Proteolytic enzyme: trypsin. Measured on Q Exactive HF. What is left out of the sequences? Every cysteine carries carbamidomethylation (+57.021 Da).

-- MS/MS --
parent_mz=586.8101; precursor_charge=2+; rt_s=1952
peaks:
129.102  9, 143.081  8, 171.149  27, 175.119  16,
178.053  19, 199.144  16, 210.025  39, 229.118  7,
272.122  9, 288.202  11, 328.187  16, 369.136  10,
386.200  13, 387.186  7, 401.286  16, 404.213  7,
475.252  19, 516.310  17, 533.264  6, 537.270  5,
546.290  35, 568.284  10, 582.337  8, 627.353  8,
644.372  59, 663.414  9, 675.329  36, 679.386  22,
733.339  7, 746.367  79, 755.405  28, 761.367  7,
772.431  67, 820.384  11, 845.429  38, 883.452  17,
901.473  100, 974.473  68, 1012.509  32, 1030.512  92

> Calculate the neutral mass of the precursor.
In daltons, 1171.606, from (m/z − 1.00728) × 2.

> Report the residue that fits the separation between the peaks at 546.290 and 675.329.
Observed 129.039, residue mass 129.043, matched to glutamate (E).

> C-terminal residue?
Lysine, symbol K.

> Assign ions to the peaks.
| m/z | ion |
|---|---|
| 129.102 | y1-H2O |
| 171.149 | a2 |
| 199.144 | b2 |
| 272.122 | internal AEA |
| 328.187 | b3 |
| 386.200 | y3-H2O |
| 387.186 | y3-NH3 |
| 404.213 | y3 |
| 475.252 | y4 |
| 537.270 | y10(2+) |
| 546.290 | y5 |
| 675.329 | y6 |
| 746.367 | y7 |
| 845.429 | y8 |
| 974.473 | y9 |

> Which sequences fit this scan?
VVEVAEAAQEK
Match probability: 99%
Next best: none in contention